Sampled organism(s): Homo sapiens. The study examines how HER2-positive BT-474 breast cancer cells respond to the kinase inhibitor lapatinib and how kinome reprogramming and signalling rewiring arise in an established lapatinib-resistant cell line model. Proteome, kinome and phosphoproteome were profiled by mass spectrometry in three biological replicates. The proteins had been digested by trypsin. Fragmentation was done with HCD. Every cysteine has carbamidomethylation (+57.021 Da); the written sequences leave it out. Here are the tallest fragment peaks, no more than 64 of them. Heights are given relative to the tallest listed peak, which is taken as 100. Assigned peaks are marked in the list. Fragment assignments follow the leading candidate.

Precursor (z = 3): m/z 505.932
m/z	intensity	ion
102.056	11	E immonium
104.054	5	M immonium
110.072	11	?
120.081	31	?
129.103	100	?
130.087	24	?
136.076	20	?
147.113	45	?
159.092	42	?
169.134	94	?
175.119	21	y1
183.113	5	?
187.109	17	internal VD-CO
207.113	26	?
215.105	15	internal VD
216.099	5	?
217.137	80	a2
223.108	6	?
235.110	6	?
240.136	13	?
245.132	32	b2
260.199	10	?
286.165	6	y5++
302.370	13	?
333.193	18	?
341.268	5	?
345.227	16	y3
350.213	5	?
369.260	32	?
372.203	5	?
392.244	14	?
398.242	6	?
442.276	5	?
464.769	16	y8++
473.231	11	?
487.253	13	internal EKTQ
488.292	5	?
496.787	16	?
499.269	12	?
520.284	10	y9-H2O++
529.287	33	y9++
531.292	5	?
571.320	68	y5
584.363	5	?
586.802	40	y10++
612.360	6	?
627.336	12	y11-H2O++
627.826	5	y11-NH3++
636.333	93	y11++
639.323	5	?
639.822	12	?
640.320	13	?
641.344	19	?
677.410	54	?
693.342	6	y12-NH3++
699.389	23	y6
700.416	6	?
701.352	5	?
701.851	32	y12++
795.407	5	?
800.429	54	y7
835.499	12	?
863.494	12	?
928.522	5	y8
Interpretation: LMVDEKTQPEGLR (99%)
PTMs: none; Calculated mass: 1514.7763 Da; Cleavages seen: 10 of 12; Protein match: LIM domain kinase 1 (LIMK1, P53667); Protein's organism: Homo sapiens; Observed mass: 1514.774 Da; Order taken from the database: P9-E10, G11-L12